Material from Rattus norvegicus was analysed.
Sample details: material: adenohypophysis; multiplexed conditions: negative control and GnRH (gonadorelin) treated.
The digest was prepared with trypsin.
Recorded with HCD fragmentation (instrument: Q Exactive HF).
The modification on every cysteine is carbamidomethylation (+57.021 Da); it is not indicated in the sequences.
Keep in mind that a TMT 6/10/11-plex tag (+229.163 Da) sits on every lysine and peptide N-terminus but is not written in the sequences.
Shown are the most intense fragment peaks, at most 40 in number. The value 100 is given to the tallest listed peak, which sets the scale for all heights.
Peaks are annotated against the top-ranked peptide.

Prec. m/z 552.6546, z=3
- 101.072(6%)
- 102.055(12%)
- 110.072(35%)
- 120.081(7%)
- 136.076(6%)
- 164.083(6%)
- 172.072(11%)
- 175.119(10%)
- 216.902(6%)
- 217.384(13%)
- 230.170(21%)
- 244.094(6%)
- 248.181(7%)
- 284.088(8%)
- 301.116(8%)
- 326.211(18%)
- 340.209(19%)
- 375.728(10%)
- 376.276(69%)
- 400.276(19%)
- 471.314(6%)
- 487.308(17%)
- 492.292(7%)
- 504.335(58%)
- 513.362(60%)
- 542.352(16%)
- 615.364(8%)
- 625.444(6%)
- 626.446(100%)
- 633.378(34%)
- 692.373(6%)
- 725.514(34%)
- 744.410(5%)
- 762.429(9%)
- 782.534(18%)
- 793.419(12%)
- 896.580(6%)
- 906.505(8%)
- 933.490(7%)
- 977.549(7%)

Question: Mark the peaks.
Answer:
m/z 110.07: imm(H)
m/z 230.17: whole tag
m/z 340.21: b4++
m/z 542.35: b3
m/z 793.42: y7
m/z 102.06: imm(E)
m/z 375.73: b5++
m/z 175.12: y1
m/z 906.51: y8
m/z 977.55: y9
m/z 120.08: imm(F)
m/z 492.29: y4
m/z 692.37: y6
m/z 101.07: imm(Q)
m/z 471.31: b2

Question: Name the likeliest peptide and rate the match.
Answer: LQAHALTAEGIFR, probability 99%

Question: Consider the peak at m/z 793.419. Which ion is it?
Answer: You are looking at y7 at m/z 793.419, which corresponds to the last 7 residues (TAEGIFR), charge 1+.

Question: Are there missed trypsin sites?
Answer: There are none.